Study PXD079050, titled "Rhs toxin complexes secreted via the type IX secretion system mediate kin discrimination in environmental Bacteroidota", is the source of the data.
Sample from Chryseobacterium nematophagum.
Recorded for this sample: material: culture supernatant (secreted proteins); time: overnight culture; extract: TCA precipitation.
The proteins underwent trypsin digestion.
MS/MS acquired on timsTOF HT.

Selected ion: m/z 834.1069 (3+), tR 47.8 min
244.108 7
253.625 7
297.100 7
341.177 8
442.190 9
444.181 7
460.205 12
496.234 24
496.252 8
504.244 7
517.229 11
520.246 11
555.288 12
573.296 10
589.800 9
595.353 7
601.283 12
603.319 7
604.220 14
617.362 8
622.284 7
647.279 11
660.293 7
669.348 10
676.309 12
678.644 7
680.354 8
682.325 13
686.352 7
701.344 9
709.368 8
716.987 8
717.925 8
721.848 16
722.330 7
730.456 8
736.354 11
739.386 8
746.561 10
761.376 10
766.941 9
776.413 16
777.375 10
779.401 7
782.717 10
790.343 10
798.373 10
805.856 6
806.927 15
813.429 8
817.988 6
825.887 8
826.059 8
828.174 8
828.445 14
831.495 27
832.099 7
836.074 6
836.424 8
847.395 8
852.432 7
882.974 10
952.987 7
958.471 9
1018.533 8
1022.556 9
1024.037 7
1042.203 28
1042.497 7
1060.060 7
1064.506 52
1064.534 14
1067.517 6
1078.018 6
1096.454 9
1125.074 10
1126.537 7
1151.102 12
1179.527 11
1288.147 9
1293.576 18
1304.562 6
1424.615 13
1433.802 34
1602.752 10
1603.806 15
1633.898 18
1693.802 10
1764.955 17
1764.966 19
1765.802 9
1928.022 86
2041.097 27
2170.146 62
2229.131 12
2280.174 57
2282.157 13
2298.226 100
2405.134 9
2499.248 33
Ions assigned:
- y6, 617.362
- y7, 730.456
- y8, 831.495
- y13, 1433.802
- y14^2, 766.941
- y15, 1633.898
- y16, 1764.955
- y16^2, 882.974
- y17, 1928.022
- y18, 2041.097
- y19, 2170.146
- y20, 2298.226
- b4, 460.205
- b5, 573.296
- b6, 736.354
- b9, 1067.517
- y20-H2O, 2280.174
- b4-H2O, 442.190
- b13-NH3^2, 777.375
- p-NH3^3, 828.445
- internal-PDKY, 504.244
Sequence: TTQEIYMTVPDKYVTLSNGVLK (confident)
Chemical formula: C112H182N26O36S
Matched intensity: 39%
Backbone bonds with an ion: 11 of 21
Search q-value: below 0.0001
Measured neutral mass: 2499.299 Da
Residues whose order the peaks leave open: P10-V14, S17-K22